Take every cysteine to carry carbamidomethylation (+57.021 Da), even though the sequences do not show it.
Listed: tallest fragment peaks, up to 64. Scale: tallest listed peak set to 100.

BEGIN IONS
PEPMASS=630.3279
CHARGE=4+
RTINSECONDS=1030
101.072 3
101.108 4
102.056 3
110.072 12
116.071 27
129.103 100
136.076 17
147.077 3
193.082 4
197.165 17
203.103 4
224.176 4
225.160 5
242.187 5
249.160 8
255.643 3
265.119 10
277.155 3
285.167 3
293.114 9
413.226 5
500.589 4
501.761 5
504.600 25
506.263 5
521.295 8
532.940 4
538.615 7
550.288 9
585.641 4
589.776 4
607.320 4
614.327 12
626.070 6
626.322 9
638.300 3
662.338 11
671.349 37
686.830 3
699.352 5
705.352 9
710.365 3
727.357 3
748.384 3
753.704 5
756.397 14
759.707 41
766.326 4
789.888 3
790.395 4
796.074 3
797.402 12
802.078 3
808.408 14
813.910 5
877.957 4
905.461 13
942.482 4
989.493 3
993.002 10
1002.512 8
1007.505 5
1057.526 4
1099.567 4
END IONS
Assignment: KIYETEKDQRQPPPHGPRTGSP
Posterior probability: 99%
Modified residues: none
Molecular formula: C109H172N34O35
Calculated mass: 2517.2724 Da
Precursor error: +4.0 ppm
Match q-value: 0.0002
Residues whose order the peaks leave open: Q9-Q11, P17-G20
Peak annotations: 101.072: imm Q | 101.108: a1+ | 102.056: imm E | 110.072: imm H | 116.071: y1+ | 136.076: imm Y | 203.103: y2+ | 224.176: b2-H2O+ | 225.160: b2-NH3+ | 242.187: b2+ | 249.160: int. IY-CO | 265.119: int. YE-CO | 277.155: int. IY | 285.167: int. QR | 293.114: int. YE | 413.226: int. QRQ | 501.761: y10++ | 504.600: y14+++ | 506.263: b12+++ | 538.615: b13+++ | 550.288: y11++ | 585.641: y16+++ | 614.327: y6+ | 626.070: parent-NH3++++ | 626.322: parent-NH3++++ M+1 | 662.338: y18+++ | 671.349: y7+ | 705.352: y19+++ | 710.365: b11++ | 756.397: y14++ | 759.707: y20+++ | 790.395: y8-H2O+ | 797.402: y21+++ | 808.408: y8+ | 813.910: y15++ | 877.957: y16++ | 905.461: y9+ | 942.482: y17++ | 989.493: b8-H2O+ | 993.002: y18++ | 1002.512: y10+ | 1007.505: b8+ | 1057.526: y19++ | 1099.567: y11+

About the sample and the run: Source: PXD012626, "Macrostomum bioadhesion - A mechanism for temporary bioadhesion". The origin of the sample is Macrostomum lignano. Sample conditions: strain: DV1; material: tail tissue; extract: deglycosylated. The proteins were cleaved with Lys-N. Fragmentation was carried out by HCD, with Q Exactive as the instrument.